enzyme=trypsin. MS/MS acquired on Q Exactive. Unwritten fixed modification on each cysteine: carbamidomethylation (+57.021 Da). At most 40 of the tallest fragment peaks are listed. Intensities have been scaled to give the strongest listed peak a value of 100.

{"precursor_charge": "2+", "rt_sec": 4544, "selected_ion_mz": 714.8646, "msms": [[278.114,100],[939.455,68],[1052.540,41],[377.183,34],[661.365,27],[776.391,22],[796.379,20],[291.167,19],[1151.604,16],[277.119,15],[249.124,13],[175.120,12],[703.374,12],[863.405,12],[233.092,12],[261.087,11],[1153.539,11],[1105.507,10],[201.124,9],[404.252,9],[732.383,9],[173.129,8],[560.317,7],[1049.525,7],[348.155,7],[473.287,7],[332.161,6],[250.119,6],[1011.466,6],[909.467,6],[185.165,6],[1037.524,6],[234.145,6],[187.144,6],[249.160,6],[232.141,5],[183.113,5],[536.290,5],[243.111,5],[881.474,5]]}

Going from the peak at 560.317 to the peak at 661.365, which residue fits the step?
The spacing of 101.048 matches threonine (T), whose residue mass is 101.048.

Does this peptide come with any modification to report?
Negative.

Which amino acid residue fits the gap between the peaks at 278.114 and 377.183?
It works out to 99.069, which fits valine (V) (residue mass 99.068).

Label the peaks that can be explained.
| m/z | ion |
|---|---|
| 175.120 | y1 |
| 232.141 | y2 |
| 250.119 | a2 |
| 261.087 | b2-NH3 |
| 278.114 | b2 |
| 377.183 | b3 |
| 473.287 | y5 |
| 560.317 | y6 |
| 661.365 | y7 |
| 1052.540 | y10 |
| 1151.604 | y11 |

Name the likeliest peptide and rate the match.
{"YNVVYETSGAIGR": 0.99}

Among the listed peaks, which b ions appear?
b2 and b3.